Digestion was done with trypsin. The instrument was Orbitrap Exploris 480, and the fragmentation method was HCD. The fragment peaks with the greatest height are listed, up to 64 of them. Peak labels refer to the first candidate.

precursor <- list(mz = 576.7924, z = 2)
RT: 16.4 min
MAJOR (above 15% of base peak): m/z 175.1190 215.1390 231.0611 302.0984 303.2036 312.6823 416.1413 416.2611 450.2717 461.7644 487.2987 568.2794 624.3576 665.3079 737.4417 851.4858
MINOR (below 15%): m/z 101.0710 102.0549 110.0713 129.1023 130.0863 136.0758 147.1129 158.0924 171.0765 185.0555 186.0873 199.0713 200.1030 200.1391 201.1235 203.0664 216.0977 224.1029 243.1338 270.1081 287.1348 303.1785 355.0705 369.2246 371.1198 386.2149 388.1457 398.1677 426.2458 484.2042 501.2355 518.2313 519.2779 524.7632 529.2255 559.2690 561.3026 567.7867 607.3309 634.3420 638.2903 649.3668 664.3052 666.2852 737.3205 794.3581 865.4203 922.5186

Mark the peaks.
imm(Q) = 101.0710, imm(H) = 110.0713, y1-NH3 = 158.0924, y1 = 175.1190, int AN = 186.0873, a2 = 203.0664, b2 = 231.0611, b3 = 302.0984, y2 = 303.1785, y5^2 = 312.6823, y6^2 = 369.2246, a4 = 388.1457, b4 = 416.1413, y3 = 416.2611, y7^2 = 426.2458, y8^2 = 461.7644, y4 = 487.2987, y9^2 = 519.2779, b5 = 529.2255, precursor-H2O^2 = 567.7867, precursor-NH3^2 = 568.2794, y5-NH3 = 607.3309, y5 = 624.3576, a6 = 638.2903, b6 = 666.2852, b7 = 737.3205, y6 = 737.4417, y7 = 851.4858, y8 = 922.5186

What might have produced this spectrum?
DDANIHAIQR [firm, 99%]

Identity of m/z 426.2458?
m/z 426.2458 = y7^2; the last 7 residues (NIHAIQR), charge 2+.